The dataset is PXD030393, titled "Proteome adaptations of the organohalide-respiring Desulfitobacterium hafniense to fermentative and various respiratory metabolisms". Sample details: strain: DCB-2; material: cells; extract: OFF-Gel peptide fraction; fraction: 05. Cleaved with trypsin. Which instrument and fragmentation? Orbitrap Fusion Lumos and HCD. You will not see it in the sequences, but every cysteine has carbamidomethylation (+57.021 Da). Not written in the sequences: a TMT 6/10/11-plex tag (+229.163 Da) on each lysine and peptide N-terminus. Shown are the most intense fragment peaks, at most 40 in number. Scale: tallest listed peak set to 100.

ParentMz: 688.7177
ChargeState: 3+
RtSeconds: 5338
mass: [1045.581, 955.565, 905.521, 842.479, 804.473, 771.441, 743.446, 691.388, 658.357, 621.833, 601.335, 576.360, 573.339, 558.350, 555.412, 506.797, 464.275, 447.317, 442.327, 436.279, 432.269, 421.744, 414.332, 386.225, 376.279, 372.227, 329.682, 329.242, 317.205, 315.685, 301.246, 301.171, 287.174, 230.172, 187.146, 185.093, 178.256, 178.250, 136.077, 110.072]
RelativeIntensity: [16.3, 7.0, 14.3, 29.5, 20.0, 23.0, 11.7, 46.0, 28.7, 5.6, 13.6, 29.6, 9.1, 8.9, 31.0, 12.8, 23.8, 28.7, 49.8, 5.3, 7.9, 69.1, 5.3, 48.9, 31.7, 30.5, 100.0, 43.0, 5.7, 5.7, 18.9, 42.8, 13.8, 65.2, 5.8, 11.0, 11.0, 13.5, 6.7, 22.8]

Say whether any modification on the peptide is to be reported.
Yes, as follows: oxidation on M9.

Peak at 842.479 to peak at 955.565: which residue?
Taking the difference yields 113.086, in agreement with leucine or isoleucine (L/I), residue mass 113.084.

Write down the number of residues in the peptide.
The peptide is 15 residues long.

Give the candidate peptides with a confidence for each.
SFHGLAIGM[Oxidation]TLDEAK (confident)

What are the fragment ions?
H immonium (110.072); cleaved tag (230.172); b(3)^2+ (301.171); b(1) (317.205); b(4)^2+ (329.682); y(1) (376.279); b(5)^2+ (386.225); b(6)^2+ (421.744); a(2) (436.279); y(2) (447.317); b(2) (464.275); b(8)^2+ (506.797); y(3)-H2O (558.350); a(3) (573.339); y(3) (576.360); b(3) (601.335); b(10)-H2O^2+ (621.833); b(4) (658.357); y(4) (691.388); a(5) (743.446); b(5) (771.441); y(5) (804.473); b(6) (842.479); y(6) (905.521); b(7) (955.565); y(8)-CH4SO (1045.581)

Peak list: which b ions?
b1, b2, b3, b4, b5, b6, b7 and b8.